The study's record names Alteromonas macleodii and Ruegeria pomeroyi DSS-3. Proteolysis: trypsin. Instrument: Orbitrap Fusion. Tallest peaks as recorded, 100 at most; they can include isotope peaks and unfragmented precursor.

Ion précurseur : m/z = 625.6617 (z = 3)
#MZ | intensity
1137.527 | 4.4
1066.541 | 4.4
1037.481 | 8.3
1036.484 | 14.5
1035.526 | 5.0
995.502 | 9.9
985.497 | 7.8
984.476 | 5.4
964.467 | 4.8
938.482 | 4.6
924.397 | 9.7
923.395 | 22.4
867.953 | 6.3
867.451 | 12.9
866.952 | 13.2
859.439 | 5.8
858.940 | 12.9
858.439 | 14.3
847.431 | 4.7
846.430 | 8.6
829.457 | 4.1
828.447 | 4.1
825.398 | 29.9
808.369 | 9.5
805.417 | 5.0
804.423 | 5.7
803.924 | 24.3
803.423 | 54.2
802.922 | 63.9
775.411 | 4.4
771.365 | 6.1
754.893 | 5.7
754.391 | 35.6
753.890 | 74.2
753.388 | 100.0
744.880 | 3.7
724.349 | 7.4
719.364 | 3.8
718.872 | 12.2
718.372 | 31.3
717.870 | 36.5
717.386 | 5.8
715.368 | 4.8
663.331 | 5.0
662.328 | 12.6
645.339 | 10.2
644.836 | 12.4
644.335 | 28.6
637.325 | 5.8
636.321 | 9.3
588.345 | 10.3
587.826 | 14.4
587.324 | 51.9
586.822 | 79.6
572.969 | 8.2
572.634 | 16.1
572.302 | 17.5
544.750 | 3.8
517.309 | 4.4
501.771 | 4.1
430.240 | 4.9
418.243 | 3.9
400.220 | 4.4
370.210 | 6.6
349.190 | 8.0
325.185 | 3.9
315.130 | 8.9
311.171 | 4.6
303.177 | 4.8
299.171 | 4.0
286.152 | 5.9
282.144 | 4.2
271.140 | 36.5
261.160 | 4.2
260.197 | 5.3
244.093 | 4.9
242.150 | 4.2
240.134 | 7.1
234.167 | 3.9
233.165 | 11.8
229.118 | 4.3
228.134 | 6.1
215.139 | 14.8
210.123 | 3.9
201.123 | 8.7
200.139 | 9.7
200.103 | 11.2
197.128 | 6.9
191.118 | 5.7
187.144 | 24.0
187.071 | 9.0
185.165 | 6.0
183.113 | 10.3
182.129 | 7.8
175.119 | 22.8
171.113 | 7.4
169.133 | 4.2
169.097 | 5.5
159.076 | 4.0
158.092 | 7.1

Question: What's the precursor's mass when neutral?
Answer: Using (m/z − 1.00728) × 3, the mass is 1873.963 Da.

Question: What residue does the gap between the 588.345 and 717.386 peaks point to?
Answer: The observed gap, 129.041, agrees with the residue mass of glutamate (E), 129.043.

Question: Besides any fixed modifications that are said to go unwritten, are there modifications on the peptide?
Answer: No, nothing to report.

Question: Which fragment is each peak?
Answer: 175.119 = y1 +R; 303.177 = y3 +GA; 517.309 = y5 +TL; 588.345 = y6 +A; 717.386 = y7 +E; 846.430 = y8 +E; 501.771 = y9++ +R; 586.822 = y11++ +GI; 644.335 = y12++ +D; 717.870 = y13++ +F; 753.388 = y14++ +A; 802.922 = y15++ +V; 866.952 = y16++ +Q; 271.140 = b3 +AAQ; 370.210 = b4 +V; 158.092 = y1-NH3; 286.152 = y3-NH3; 985.497 = y9-NH3; 744.880 = y14-NH3++; 858.439 = y16-NH3++; 171.113 = internal VA; 187.144 = internal TL-CO; 197.128 = internal TL-H2O; 200.103 = internal AQ; 200.139 = internal QV-CO; 215.139 = internal TL; 228.134 = internal QV; 242.150 = internal LGA; 299.171 = internal AQV; 587.324 = y11++ 13C; 587.826 = y11++ 13C2; 644.836 = y12++ 13C; 645.339 = y12++ 13C2; 718.372 = y13++ 13C; 718.872 = y13++ 13C2; 753.890 = y14++ 13C; 754.391 = y14++ 13C2; 754.893 = y14++ 13C3; 803.423 = y15++ 13C; 803.924 = y15++ 13C2; 804.423 = y15++ 13C3; 847.431 = y8 13C; 858.940 = y16-NH3++ 13C; 859.439 = y16-NH3++ 13C2; 867.451 = y16++ 13C; 867.953 = y16++ 13C2

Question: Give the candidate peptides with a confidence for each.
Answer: AAQVAFDGIREEATLGAR, 99%

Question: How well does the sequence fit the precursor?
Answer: The calculated m/z is 625.6622, so the error is -0.7 ppm.

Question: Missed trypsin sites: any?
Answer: The enzyme failed to cut after R10, giving a count of 1.

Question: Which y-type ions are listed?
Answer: y1, y3, y5, y6, y7, y8, y9, y11, y12, y13, y14, y15 and y16.